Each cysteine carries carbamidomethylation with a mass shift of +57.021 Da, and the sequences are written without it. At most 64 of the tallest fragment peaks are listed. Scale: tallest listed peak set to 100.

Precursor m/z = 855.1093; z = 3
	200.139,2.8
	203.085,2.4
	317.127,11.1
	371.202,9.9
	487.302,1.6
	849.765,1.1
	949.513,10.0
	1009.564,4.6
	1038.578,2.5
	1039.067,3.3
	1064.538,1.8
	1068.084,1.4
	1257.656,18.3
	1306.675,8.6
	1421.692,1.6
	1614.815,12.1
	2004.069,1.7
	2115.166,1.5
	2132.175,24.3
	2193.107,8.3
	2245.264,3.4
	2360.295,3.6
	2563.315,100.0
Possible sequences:
  RVDLREYPIDELDGLYEQLAR (confidence 0.90)
Modified residues: none
Molecular formula: C113H179N31O37
Error: -0.7 ppm
Share of listed intensity explained: 73%
Bonds covered: 6 of 20
From protein: Histidinol-phosphate aminotransferase (hisC, A0A060HT08)
Residues: 51-71
Fragment annotation: 2563.315: precursor; 1257.656: b(10); 1614.815: b(13); 949.513: y(8); 371.202: b(3); 1306.675: y(11); 2193.107: y(18); 1064.538: y(9); 487.302: y(4); 1421.692: y(12)

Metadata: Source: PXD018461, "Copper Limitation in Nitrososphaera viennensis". Material from Nitrososphaera viennensis EN76 was analysed. Sample conditions: strain: EN76; material: cells; treatment: copper limitation (TETA chelator); time: 13 days; extract: TRIzol protein extract. Proteolysis was carried out with trypsin. Analysis was carried out on Q Exactive Plus. Peaks come from MaxQuant's processed lists, in which most multiply charged fragments are given as 1+.